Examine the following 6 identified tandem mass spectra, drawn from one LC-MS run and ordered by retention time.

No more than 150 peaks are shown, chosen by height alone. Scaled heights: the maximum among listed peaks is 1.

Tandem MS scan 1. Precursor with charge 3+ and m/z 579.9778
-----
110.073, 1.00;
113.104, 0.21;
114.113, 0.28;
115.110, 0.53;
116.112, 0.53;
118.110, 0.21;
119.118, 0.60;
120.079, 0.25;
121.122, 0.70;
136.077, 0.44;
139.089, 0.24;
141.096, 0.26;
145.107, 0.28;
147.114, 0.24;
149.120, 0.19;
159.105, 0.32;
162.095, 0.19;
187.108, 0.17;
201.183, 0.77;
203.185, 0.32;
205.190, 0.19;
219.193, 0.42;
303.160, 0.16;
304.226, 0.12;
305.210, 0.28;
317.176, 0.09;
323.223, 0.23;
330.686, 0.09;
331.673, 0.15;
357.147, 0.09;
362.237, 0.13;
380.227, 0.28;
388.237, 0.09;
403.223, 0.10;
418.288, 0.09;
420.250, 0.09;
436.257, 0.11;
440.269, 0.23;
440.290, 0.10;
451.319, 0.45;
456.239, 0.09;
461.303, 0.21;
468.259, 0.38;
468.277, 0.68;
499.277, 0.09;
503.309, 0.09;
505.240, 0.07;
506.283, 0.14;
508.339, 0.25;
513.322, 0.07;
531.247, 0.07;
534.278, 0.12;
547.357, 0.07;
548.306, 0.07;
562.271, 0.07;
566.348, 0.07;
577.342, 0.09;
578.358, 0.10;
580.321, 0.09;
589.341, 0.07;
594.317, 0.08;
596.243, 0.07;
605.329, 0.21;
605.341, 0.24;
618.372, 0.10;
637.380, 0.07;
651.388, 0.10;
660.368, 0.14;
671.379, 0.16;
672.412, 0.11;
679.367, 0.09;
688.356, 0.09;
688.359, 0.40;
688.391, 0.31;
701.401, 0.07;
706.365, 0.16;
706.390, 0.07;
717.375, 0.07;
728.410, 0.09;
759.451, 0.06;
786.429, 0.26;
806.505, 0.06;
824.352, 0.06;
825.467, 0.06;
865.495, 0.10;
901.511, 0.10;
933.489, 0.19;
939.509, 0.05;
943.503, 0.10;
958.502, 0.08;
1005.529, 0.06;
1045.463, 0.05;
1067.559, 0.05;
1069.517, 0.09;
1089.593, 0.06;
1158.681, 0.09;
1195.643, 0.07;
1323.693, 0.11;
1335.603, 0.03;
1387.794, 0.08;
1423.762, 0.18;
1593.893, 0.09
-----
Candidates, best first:
1. [+304.2054]-YHTVFDYGK[+304.2054] (99%)
Fragment assignments: 451.319 y1 | 508.339 y2 | 786.429 y4 | 933.489 y5 | 468.277 b1 | 605.329 b2 | 706.390 b3 | 403.223 b4++ | 1067.559 b6 | 534.278 b6++ | 688.359 b3-H2O | 440.290 a1 | 577.342 a2 | 110.073 imm H | 136.077 imm Y | 113.104 tag reporter | 114.113 tag reporter | 115.110 tag reporter | 116.112 tag reporter | 118.110 tag reporter | 119.118 tag reporter | 121.122 tag reporter

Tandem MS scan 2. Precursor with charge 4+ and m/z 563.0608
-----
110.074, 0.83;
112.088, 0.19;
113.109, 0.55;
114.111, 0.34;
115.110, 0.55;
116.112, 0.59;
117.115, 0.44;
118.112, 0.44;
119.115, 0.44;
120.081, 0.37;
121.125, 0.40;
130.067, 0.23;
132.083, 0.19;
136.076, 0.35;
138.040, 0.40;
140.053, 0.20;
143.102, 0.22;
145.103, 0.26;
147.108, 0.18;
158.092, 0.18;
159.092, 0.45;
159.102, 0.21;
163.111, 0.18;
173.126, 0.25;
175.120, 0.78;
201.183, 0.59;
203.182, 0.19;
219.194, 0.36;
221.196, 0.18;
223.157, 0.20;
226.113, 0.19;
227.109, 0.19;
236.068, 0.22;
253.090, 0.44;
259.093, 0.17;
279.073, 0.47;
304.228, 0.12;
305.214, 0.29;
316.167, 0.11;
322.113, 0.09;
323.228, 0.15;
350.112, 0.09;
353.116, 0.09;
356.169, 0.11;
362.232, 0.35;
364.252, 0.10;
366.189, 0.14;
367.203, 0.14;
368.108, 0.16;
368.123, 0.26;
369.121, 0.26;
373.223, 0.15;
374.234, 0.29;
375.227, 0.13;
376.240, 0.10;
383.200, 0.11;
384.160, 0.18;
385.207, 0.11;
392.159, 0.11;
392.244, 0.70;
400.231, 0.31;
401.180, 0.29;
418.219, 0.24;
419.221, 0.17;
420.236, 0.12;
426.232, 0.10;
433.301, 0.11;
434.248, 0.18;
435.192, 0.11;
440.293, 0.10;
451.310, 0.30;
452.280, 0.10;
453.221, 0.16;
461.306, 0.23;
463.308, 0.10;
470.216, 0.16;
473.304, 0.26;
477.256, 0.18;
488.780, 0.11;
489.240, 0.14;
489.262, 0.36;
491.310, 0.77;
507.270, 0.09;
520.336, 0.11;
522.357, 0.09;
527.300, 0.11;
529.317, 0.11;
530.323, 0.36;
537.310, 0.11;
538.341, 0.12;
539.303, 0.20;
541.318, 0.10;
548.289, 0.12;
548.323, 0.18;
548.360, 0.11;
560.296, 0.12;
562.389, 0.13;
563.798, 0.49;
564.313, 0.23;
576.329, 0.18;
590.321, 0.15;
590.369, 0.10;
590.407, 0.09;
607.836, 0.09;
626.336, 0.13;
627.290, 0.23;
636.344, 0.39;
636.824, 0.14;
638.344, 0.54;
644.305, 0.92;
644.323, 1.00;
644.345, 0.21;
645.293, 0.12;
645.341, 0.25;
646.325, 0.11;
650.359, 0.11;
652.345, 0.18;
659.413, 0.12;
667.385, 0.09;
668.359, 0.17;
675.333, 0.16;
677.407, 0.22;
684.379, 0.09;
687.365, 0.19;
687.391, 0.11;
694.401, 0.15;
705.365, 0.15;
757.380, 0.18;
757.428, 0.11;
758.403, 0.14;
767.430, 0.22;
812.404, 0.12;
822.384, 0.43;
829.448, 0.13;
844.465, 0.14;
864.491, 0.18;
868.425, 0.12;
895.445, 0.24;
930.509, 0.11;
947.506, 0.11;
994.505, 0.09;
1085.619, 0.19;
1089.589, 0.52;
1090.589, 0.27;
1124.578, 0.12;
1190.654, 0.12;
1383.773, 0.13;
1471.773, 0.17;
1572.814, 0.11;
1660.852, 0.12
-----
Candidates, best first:
1. [+304.2054]-SVVSTSIGETSLVERPQR (90%)
Fragment assignments: 175.120 y1 | 400.231 y3 | 1085.619 y9 | 607.836 y10++ | 636.344 y11++ | 1471.773 y13 | 1572.814 y14 | 392.244 b1 | 491.310 b2 | 677.407 b4 | 158.092 y1-NH3 | 383.200 y3-NH3 | 539.303 y4-NH3 | 668.359 y5-NH3 | 767.430 y6-NH3 | 684.379 y12-NH3++ | 473.304 b2-H2O | 659.413 b4-H2O | 364.252 a1 | 112.088 imm R-NH3 | 305.214 intact tag | 113.109 tag reporter | 114.111 tag reporter | 115.110 tag reporter | 116.112 tag reporter | 117.115 tag reporter | 118.112 tag reporter | 119.115 tag reporter

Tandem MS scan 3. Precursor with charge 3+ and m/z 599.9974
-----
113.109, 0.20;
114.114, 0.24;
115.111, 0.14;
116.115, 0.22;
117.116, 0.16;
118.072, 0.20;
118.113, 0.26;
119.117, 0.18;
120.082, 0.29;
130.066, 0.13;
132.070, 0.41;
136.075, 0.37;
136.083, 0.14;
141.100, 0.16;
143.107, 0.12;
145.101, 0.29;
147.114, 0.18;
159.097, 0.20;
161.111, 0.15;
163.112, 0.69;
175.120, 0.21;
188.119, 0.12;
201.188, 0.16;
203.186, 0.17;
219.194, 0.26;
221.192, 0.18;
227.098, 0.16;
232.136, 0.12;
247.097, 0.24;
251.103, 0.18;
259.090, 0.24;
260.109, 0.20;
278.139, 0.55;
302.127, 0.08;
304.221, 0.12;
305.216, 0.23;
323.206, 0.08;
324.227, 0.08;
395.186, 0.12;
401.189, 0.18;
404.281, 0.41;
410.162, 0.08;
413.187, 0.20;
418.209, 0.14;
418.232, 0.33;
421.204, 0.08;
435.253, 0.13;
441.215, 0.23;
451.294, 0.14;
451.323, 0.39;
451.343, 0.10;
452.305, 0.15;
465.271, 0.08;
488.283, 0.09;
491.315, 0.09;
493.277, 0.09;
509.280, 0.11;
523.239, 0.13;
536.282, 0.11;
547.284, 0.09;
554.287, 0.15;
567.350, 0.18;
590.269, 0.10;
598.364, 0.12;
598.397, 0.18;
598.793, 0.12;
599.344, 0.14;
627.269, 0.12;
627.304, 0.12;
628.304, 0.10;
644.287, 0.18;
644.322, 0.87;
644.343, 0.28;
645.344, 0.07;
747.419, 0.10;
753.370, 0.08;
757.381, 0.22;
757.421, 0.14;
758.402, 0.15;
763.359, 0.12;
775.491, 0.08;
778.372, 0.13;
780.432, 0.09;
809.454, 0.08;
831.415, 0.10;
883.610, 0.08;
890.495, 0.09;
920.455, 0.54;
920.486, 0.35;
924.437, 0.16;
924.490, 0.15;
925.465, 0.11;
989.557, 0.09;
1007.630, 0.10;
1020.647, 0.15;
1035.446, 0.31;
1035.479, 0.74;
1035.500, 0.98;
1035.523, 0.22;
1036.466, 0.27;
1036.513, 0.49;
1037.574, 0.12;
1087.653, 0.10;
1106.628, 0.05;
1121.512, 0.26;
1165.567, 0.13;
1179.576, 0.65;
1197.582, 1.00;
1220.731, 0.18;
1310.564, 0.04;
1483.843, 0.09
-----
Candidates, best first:
1. [+304.2054]-VYNQDLYFK[+304.2054] (90%)
Fragment assignments: 451.323 y1 | 598.397 y2 | 989.557 y5 | 404.281 b1 | 567.350 b2 | 809.454 b4 | 924.490 b5 | 1037.574 b6 | 136.075 imm Y | 305.216 intact tag | 113.109 tag reporter | 114.114 tag reporter | 115.111 tag reporter | 116.115 tag reporter | 117.116 tag reporter | 118.113 tag reporter | 119.117 tag reporter

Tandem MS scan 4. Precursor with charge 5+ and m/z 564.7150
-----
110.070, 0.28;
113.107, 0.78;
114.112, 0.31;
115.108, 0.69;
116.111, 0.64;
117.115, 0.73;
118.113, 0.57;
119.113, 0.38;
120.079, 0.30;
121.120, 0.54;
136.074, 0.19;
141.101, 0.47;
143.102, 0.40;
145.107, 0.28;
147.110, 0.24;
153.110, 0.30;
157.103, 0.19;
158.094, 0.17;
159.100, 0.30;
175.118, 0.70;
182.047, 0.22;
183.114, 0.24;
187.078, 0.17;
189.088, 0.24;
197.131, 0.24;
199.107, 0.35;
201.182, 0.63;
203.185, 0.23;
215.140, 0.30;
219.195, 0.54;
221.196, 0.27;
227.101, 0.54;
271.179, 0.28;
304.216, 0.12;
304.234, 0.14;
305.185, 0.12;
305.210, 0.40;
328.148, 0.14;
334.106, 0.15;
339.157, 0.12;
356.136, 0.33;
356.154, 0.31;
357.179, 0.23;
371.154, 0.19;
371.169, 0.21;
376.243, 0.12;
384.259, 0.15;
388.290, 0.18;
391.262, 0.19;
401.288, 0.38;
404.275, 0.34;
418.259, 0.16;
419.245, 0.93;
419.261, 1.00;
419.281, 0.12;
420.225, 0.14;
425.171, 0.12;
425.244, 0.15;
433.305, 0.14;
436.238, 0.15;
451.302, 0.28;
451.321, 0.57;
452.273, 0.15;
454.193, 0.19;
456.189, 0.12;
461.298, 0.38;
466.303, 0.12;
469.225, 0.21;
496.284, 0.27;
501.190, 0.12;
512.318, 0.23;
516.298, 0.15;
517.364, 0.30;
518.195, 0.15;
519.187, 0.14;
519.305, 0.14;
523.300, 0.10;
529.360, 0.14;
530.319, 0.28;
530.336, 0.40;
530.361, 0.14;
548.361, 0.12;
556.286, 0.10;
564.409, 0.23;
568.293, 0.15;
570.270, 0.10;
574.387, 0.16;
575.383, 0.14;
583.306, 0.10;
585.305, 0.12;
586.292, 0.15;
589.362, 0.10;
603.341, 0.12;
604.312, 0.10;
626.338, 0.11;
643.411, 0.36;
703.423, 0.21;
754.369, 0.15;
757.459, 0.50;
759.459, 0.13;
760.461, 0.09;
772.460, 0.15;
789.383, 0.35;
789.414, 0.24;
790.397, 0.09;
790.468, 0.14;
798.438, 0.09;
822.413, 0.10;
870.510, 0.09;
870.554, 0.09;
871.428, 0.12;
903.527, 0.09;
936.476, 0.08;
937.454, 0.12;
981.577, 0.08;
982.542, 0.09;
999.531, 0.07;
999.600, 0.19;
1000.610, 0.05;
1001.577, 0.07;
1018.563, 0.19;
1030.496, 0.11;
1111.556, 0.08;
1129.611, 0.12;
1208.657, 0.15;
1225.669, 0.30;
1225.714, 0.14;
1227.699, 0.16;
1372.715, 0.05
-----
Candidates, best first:
1. [+304.2054]-NPSADM[+15.9949]LLK[+304.2054]PEELNLELIR (99%)
Fragment assignments: 175.118 y1 | 401.288 y3 | 530.336 y4 | 643.411 y5 | 757.459 y6 | 870.554 y7 | 999.600 y8 | 1225.669 y10 | 419.261 b1 | 603.341 b3 | 789.414 b5 | 158.094 y1-NH3 | 271.179 y2-NH3 | 384.259 y3-NH3 | 512.318 y4-H2O | 981.577 y8-H2O | 982.542 y8-NH3 | 1208.657 y10-NH3 | 391.262 a1 | 334.106 int. ADM[+15.9949] | 357.179 int. ELN | 371.154 int. PSAD | 518.195 int. PSADM[+15.9949] | 113.107 tag reporter | 114.112 tag reporter | 115.108 tag reporter | 116.111 tag reporter | 117.115 tag reporter | 118.113 tag reporter | 119.113 tag reporter | 121.120 tag reporter | 1000.610 y8 isotope

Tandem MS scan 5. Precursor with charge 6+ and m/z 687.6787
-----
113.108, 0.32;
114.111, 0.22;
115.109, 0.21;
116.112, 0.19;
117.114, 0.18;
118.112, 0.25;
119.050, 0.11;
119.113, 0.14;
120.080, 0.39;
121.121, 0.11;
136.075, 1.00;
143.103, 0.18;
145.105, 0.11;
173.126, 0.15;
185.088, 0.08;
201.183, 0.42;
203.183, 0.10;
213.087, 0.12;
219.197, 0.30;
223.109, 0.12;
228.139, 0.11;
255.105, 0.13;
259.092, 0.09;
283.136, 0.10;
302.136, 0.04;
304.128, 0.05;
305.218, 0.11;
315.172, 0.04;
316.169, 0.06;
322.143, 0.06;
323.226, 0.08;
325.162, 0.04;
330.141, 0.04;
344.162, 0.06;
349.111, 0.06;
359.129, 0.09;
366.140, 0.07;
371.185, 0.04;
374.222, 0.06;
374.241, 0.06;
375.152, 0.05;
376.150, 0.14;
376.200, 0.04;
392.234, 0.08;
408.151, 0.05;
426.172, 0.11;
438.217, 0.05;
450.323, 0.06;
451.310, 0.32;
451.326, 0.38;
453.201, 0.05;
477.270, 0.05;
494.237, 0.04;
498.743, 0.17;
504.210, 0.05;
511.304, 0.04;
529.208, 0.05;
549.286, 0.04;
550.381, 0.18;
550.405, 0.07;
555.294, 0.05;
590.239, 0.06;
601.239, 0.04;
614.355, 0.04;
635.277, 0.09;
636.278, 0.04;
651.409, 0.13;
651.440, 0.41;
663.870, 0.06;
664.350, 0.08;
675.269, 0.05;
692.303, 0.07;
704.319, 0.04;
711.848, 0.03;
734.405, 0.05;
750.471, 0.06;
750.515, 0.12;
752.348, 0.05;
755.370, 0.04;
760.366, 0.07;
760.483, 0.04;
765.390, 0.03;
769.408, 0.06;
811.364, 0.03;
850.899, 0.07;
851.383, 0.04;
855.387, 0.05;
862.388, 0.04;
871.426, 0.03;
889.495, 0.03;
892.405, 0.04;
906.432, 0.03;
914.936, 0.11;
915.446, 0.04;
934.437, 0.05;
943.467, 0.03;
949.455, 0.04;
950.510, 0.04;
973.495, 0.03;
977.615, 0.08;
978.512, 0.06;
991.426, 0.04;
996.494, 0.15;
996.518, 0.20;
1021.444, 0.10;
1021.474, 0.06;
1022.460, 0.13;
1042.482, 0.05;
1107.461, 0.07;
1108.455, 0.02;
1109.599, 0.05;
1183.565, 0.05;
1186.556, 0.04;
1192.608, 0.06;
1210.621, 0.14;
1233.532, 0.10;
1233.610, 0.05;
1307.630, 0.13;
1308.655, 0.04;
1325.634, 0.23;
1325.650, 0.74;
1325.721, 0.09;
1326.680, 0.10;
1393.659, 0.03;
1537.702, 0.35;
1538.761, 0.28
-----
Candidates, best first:
1. [+304.2054]-SFGREDITDPDYQNASYVFYDENLNLVTVK[+304.2054] (90%)
Fragment assignments: 451.326 y1 | 550.381 y2 | 651.440 y3 | 750.515 y4 | 977.615 y6 | 392.234 b1 | 996.494 b6 | 498.743 b6++ | 1109.599 b7 | 555.294 b7++ | 1210.621 b8 | 1325.650 b9 | 711.848 b10++ | 1537.702 b11 | 850.899 b12++ | 914.936 b13++ | 734.405 b4-H2O | 978.512 b6-H2O | 1192.608 b8-H2O | 1307.630 b9-H2O | 1308.655 b9-NH3 | 760.366 b11-H2O++ | 906.432 b13-NH3++ | 1042.482 b16-NH3++ | 511.304 a2 | 376.150 int. PDY | 136.075 imm Y | 113.108 tag reporter | 114.111 tag reporter | 115.109 tag reporter | 116.112 tag reporter | 117.114 tag reporter | 118.112 tag reporter | 119.113 tag reporter | 121.121 tag reporter | 915.446 b13++ isotope

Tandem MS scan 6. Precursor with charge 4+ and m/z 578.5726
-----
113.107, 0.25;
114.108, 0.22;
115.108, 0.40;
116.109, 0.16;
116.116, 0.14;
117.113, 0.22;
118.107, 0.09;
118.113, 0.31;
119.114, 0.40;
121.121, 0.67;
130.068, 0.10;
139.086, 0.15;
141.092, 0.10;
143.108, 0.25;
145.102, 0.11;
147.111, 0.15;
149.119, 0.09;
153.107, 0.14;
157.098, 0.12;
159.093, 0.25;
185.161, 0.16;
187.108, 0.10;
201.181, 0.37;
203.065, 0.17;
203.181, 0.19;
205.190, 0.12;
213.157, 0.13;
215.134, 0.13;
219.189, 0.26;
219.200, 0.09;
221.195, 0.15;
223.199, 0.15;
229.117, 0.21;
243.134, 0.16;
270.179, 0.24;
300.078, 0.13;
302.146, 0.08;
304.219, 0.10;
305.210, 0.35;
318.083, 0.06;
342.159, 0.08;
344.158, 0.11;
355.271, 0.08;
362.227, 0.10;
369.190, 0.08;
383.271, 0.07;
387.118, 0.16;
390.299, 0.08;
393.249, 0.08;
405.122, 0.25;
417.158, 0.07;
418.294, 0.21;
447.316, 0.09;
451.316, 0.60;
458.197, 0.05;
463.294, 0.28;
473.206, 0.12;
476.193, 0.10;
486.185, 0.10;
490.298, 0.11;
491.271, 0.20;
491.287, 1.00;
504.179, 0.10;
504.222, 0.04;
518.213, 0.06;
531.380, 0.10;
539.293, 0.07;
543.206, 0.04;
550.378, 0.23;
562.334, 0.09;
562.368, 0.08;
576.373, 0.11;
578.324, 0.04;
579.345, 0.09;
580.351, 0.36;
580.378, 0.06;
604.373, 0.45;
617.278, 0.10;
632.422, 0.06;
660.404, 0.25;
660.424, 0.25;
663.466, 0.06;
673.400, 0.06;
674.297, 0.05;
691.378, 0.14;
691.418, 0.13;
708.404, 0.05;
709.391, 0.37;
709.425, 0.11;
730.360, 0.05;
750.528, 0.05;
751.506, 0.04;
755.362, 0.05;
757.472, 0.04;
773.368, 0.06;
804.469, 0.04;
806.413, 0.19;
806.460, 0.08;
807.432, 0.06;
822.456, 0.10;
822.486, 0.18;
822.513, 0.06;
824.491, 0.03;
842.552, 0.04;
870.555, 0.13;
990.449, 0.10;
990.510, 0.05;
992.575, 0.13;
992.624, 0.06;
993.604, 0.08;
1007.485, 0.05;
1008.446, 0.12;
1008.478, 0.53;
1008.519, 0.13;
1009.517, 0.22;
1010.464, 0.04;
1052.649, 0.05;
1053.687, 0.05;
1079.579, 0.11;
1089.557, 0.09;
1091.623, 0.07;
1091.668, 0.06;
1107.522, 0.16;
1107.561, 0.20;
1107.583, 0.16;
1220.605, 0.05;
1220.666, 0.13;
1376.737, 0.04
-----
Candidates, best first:
1. [+304.2054]-WISDSDVIVGILEEK[+304.2054] (99%)
Fragment assignments: 451.316 y1 | 580.351 y2 | 709.391 y3 | 822.486 y4 | 992.575 y6 | 1091.668 y7 | 491.287 b1 | 604.373 b2 | 691.418 b3 | 1008.478 b6 | 1107.561 b7 | 1220.666 b8 | 1376.737 b10 | 691.378 y3-H2O | 804.469 y4-H2O | 673.400 b3-H2O | 1089.557 b7-H2O | 463.294 a1 | 576.373 a2 | 270.179 int. IVG | 405.122 int. SDSD | 417.158 int. DSDV | 159.093 imm W | 305.210 intact tag | 113.107 tag reporter | 114.108 tag reporter | 115.108 tag reporter | 116.109 tag reporter | 116.116 tag reporter | 117.113 tag reporter | 118.107 tag reporter | 118.113 tag reporter | 119.114 tag reporter | 121.121 tag reporter

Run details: The sample is from Arachis hypogaea. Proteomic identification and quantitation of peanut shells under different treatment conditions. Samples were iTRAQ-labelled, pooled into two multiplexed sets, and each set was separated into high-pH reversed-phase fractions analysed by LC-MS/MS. iTRAQ-labelled peptides pooled, fractionated by high-pH (pH 9.8) reversed-phase HPLC on a Prominence system, fractions analysed on a TripleTOF 5600. Sample conditions: run type: fraction series; material: shell; extract: high-pH reversed-phase peptide fraction; itraq channels: mixed treatment conditions. Proteolysis was carried out with trypsin. Instrument of acquisition: TripleTOF 5600.